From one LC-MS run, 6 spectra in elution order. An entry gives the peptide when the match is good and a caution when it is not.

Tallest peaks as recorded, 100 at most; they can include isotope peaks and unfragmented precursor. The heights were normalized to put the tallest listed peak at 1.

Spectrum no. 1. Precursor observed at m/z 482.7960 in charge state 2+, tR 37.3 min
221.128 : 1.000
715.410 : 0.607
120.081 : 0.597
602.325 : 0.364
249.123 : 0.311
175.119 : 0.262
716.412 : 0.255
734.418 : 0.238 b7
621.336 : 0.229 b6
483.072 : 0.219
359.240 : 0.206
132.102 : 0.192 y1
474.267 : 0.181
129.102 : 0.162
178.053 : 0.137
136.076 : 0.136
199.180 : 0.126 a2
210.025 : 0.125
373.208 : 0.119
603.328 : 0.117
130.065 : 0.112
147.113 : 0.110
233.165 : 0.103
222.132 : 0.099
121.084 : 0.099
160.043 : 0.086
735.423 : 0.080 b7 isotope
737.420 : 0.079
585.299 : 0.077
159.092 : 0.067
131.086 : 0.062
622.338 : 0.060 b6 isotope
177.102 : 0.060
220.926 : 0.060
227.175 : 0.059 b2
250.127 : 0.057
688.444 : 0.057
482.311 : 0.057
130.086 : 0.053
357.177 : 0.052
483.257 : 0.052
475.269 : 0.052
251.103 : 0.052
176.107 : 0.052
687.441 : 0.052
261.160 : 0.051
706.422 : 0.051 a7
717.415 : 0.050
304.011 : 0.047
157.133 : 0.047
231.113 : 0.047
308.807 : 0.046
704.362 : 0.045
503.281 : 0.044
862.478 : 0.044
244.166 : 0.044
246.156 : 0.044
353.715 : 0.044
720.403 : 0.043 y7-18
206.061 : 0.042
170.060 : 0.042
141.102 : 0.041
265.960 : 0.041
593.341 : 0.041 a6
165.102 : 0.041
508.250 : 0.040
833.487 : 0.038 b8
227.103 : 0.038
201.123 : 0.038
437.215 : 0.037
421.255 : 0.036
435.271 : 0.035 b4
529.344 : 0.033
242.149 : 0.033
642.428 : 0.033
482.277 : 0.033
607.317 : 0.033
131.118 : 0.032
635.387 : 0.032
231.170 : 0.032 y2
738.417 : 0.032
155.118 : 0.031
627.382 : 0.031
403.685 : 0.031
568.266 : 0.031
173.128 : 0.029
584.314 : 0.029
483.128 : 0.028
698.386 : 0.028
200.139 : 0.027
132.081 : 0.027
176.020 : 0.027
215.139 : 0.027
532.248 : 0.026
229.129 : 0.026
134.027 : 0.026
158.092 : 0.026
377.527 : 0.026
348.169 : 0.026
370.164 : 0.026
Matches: {"ILAHGELVL": 0.75, "something else": 0.25}

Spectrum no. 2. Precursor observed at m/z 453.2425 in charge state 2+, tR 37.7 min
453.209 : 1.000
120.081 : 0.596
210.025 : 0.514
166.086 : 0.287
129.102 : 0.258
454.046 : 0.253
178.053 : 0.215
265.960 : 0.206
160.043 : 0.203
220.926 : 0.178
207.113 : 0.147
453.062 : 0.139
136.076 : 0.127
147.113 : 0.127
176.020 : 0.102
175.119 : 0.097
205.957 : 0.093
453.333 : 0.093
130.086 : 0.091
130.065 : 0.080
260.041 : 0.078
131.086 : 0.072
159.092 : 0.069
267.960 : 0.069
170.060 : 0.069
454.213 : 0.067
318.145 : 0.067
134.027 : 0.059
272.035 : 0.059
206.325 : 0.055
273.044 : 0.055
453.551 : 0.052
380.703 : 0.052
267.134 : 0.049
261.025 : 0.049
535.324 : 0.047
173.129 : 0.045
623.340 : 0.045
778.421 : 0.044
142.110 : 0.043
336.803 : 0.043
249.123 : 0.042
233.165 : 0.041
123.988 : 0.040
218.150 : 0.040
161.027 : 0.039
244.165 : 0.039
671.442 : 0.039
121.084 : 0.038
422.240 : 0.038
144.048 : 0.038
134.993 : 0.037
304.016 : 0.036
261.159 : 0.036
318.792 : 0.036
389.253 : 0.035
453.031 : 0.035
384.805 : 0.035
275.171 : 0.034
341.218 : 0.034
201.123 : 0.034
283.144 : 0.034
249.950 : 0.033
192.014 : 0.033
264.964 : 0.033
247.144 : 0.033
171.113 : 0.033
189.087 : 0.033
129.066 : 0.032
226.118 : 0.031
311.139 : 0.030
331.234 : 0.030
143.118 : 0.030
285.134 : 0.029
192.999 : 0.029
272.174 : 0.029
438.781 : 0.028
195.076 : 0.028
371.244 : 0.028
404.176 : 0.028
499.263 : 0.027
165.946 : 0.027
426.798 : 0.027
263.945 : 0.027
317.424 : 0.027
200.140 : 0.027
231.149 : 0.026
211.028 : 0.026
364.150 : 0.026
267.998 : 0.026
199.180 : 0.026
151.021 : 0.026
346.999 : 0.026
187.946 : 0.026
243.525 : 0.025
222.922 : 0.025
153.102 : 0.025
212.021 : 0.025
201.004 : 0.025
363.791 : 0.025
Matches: not identified

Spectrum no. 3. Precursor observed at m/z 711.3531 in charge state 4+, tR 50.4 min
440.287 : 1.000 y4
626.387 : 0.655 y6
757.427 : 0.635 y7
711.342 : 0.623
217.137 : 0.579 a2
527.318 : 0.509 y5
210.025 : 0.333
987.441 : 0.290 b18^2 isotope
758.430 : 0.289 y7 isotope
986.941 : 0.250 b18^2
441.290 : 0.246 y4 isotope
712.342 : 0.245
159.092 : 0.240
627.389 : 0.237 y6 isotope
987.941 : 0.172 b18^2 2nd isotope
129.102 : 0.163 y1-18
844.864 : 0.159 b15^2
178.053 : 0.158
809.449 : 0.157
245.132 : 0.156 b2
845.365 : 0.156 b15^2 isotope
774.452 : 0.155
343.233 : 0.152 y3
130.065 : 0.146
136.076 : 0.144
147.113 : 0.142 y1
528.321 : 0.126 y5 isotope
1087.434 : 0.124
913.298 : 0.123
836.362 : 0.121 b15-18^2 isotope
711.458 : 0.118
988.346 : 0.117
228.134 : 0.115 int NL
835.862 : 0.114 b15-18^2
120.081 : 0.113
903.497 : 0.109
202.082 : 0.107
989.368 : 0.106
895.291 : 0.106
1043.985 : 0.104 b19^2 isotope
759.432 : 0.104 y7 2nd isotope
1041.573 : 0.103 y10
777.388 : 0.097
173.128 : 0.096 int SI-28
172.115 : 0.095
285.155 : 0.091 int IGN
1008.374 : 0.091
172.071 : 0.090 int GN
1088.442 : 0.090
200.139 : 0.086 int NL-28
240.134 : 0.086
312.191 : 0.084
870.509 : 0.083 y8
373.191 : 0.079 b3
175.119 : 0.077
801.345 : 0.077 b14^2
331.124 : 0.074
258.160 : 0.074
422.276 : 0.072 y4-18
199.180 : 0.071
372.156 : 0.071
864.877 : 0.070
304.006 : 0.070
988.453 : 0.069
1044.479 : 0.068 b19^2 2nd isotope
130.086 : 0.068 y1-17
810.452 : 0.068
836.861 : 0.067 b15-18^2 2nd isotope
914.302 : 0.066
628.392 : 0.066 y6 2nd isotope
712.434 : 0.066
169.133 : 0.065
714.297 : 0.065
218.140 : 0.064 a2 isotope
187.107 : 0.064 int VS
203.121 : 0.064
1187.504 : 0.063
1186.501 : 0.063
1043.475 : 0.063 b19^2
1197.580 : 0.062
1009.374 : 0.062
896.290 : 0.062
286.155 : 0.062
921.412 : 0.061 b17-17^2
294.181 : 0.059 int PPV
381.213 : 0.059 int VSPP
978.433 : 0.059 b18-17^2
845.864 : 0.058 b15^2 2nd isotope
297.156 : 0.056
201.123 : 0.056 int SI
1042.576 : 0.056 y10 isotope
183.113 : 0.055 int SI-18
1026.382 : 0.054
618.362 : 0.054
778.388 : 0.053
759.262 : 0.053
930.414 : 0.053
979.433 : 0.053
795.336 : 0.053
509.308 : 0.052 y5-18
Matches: {"MIQDTEDHKVASMDSIGNLMVSPPVK": 0.99}
Calculated mass: 2841.3711 Da
Source protein: Inactive protein-arginine deiminase type-6 (PADI6, Q6TGC4)
Species: Homo sapiens
Residues the ladder does not order: M1-I2, D4-D14, G17-N18, P24-V25

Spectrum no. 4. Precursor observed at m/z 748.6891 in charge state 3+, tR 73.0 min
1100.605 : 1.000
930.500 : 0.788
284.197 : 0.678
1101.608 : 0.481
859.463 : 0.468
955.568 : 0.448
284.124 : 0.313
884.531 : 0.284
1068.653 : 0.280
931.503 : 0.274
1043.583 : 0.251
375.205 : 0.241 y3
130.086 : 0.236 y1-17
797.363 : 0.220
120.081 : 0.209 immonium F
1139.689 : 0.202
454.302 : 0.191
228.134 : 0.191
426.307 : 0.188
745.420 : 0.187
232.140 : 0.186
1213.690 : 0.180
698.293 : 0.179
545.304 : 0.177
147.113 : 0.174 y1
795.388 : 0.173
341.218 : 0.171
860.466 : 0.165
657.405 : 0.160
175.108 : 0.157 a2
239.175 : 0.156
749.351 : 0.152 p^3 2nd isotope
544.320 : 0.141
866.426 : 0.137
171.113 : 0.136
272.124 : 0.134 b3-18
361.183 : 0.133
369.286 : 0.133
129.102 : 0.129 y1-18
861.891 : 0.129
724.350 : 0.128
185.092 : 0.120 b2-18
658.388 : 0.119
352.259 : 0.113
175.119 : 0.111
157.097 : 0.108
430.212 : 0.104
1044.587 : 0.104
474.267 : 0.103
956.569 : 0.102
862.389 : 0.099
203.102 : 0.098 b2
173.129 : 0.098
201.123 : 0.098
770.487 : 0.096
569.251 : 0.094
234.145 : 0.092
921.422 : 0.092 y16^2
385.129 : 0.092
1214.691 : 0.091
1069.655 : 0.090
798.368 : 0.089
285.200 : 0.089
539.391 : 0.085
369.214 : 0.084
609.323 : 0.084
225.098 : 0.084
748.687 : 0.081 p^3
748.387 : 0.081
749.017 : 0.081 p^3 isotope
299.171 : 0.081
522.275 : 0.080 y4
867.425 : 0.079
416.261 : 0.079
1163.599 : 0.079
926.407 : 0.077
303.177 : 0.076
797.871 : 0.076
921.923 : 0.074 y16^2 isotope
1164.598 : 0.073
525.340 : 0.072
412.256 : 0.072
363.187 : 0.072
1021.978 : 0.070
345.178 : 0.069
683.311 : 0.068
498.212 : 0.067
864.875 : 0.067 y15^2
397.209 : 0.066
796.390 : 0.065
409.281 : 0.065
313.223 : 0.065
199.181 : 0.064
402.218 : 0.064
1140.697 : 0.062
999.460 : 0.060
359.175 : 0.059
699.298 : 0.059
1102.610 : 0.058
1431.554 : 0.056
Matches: {"TTSLILDTPQAADLDEFPMK + a potassium ion in place of a proton (+37.956 Da) (site open)": 0.40, "something else": 0.60}

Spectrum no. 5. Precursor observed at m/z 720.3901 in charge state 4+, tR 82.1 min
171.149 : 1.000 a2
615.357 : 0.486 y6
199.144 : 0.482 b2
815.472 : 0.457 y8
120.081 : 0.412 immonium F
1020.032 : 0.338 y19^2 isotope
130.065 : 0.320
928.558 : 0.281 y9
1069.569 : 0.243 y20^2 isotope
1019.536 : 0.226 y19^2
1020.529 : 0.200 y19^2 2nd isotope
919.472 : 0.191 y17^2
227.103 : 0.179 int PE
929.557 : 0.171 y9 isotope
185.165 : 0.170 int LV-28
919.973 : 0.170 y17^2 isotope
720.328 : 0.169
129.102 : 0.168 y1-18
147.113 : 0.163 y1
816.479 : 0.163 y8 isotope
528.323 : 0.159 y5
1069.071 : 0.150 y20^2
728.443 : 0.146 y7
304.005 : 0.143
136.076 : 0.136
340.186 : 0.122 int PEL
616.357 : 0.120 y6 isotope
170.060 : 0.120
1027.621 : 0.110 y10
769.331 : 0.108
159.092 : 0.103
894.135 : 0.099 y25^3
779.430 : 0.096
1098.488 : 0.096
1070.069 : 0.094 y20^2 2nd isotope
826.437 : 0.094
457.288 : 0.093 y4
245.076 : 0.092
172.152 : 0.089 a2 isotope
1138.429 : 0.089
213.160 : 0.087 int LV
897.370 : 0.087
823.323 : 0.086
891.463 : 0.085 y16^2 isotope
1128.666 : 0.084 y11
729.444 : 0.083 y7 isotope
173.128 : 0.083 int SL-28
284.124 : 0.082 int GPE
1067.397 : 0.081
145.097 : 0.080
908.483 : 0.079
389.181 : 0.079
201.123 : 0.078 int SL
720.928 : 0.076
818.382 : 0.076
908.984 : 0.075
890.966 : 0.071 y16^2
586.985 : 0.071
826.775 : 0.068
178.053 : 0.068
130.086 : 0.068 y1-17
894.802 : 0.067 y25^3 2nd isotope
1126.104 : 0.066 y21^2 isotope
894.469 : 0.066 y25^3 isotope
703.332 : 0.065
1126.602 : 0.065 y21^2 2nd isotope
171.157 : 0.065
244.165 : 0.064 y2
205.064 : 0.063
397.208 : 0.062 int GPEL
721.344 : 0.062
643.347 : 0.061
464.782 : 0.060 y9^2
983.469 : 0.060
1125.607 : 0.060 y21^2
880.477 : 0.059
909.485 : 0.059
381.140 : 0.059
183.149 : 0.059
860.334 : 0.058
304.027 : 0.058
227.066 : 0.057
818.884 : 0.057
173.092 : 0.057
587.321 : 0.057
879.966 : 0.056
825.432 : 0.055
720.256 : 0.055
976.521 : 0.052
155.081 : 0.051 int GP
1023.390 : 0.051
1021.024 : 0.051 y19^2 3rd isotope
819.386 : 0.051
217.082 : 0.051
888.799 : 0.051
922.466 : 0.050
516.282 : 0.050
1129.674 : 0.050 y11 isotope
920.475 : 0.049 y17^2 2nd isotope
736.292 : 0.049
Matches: {"VVFGPELVSLGPEEQFTVLSLSAGRPK plus a sodium ion in place of a proton (+21.982 Da), site not determined": 0.90}
Source protein: Major vault protein (MVP, Q14764)
Species: Homo sapiens

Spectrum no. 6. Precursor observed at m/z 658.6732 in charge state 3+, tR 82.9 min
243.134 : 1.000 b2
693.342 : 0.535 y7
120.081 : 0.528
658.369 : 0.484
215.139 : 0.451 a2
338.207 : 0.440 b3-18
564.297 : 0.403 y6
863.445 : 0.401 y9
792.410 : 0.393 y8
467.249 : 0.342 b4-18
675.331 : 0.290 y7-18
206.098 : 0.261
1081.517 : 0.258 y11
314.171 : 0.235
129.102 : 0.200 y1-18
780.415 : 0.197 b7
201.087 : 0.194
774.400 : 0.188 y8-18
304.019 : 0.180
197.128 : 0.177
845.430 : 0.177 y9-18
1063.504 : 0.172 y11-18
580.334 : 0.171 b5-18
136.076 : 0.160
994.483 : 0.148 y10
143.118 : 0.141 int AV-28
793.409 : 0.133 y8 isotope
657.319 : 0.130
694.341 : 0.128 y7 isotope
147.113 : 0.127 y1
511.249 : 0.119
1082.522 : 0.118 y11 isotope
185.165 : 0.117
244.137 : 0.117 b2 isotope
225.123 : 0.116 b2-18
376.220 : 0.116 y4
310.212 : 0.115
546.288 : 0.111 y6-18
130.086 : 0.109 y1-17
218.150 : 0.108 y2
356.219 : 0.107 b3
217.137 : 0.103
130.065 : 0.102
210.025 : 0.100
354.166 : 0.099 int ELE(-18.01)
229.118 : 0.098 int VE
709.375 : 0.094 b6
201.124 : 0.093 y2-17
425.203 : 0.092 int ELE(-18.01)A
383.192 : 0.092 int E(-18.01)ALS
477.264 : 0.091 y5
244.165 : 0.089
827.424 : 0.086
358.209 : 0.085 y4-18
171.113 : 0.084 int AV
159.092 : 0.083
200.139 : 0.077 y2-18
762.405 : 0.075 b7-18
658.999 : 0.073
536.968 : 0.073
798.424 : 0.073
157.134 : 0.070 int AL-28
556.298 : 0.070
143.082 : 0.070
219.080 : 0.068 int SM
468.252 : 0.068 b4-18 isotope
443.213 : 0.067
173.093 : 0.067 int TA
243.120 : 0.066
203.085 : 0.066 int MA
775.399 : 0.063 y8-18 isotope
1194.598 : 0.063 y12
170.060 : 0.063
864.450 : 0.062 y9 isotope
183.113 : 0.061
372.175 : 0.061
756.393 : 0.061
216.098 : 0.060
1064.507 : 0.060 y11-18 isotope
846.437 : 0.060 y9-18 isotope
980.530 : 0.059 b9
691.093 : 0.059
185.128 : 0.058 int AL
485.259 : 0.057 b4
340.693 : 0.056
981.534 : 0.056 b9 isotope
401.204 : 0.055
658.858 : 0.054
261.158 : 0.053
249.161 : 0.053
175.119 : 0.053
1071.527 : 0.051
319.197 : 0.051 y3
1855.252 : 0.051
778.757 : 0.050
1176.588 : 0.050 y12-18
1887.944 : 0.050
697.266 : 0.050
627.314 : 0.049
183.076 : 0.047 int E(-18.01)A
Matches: {"ELLELE(-18.01)ALSMAVESTGTAK": 0.75, "ELLELEALS(-18.01)MAVESTGTAK": 0.10, "something else": 0.15}
Source protein: Major vault protein (MVP, Q14764)
Species: Homo sapiens

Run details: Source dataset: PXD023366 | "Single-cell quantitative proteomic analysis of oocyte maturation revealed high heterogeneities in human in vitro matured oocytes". The sample was obtained from Homo sapiens. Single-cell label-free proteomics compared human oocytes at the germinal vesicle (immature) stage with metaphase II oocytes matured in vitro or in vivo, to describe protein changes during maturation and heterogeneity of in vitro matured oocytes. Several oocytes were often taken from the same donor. Recorded for this sample: material: oocyte (single cell); time: germinal vesicle stage; treatment: none (immature). Proteolytic enzyme: trypsin. MS/MS on Q Exactive HF, fragmentation by HCD.